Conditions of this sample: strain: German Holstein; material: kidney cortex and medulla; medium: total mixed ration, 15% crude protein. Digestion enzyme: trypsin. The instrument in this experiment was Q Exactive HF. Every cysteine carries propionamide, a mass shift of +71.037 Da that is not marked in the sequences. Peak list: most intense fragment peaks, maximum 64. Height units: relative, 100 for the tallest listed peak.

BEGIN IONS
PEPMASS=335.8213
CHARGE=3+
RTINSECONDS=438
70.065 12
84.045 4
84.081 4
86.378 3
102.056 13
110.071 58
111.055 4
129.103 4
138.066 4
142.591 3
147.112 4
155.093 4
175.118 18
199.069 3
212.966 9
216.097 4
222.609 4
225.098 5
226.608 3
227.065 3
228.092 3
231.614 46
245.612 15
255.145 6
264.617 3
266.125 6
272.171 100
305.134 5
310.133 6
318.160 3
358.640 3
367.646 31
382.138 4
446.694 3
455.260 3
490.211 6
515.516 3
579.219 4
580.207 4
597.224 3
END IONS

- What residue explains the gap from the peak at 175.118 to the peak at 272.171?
  Measured gap 97.053 versus residue mass 97.053: a match to proline (P).

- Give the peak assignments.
  Imm-P 70.065
Imm-E-18 84.045
Imm-E 102.056
Imm-H 110.071
y1 175.118
internal QS 216.097
internal SH 225.098
b4^2+ 245.612
y2-17 255.145
b2 266.125
y2 272.171
b5^2+ 310.133
b6-18^2+ 358.640
b6^2+ 367.646
internal HED 382.138
b4 490.211

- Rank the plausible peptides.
  HQSHEDPR - 98%

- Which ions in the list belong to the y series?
  y1 and y2.

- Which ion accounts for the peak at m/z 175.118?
  That peak, m/z 175.118, is y1: the last residue (R), charge 1+.

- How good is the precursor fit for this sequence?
  Theoretical m/z = 335.8214, thus error = -0.3 ppm.

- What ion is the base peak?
  The peak at m/z 272.171 comes from y2, that is, the last 2 residues (PR), charge 1+.